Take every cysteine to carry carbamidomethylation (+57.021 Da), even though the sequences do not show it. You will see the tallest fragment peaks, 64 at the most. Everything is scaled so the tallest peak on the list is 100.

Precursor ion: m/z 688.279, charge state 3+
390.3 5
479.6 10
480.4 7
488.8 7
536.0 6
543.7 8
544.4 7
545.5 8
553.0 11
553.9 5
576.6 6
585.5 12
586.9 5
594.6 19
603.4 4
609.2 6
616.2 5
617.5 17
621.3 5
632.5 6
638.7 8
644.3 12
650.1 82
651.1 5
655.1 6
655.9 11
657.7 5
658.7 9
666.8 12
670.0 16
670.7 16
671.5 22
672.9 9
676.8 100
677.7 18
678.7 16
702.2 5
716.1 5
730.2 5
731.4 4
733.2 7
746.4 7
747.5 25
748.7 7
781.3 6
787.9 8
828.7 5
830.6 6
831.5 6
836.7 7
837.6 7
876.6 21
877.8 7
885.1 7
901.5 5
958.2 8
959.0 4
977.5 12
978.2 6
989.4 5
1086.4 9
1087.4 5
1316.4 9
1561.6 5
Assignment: FQS(ph)EEQ(deam)QQTEDELQDK (confidence 45%); or FQS(ph)EEQQ(deam)QTEDELQDK (confidence 30%); or FQ(deam)S(ph)EEQQQTEDELQDK (confidence 20%)
Too few site-determining ions to place the modification firmly.
Fragment annotation, assuming the first:
390.3 5 y3
479.6 10 ?
480.4 7 ?
488.8 7 ?
536.0 6 ?
543.7 8 b8^2+
544.4 7 ?
545.5 8 ?
553.0 11 ?
553.9 5 ?
576.6 6 ?
585.5 12 b9-H2O^2+
586.9 5 ?
594.6 19 b9^2+
603.4 4 b5-H3PO4
609.2 6 ?
616.2 5 ?
617.5 17 y10^2+
621.3 5 ?
632.5 6 y5
638.7 8 ?
644.3 12 ?
650.1 82 b10-H2O^2+
651.1 5 ?
655.1 6 ?
655.9 11 parent-H3PO4^3+
657.7 5 ?
658.7 9 b10^2+
666.8 12 ?
670.0 16 ?
670.7 16 ?
671.5 22 ?
672.9 9 y11-H2O^2+
676.8 100 ?
677.7 18 ?
678.7 16 ?
702.2 5 ?
716.1 5 ?
730.2 5 ?
731.4 4 ?
733.2 7 ?
746.4 7 y12^2+
747.5 25 y6
748.7 7 ?
781.3 6 ?
787.9 8 ?
828.7 5 ?
830.6 6 ?
831.5 6 ?
836.7 7 ?
837.6 7 ?
876.6 21 y7
877.8 7 y7 13C
885.1 7 ?
901.5 5 b14^2+
958.2 8 b7 or y15^2+
959.0 4 ?
977.5 12 y8
978.2 6 ?
989.4 5 ?
1086.4 9 b8
1087.4 5 b8 13C
1316.4 9 b10
1561.6 5 ?

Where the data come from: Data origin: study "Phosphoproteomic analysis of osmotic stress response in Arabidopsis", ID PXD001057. In terms of species, the sample is from Arabidopsis thaliana. Sample details: strain: Columbia-0; genotype: wild type; time: 10 d growth, 5 min treatment; medium: modified Murashige and Skoog liquid medium with 1% sucrose; extract: soluble fraction, phosphopeptides enriched by TiO2; fraction: SCX fraction 4. Analysis was carried out on LTQ Orbitrap. Low-resolution MS/MS; allow 0.5 m/z on fragment masses.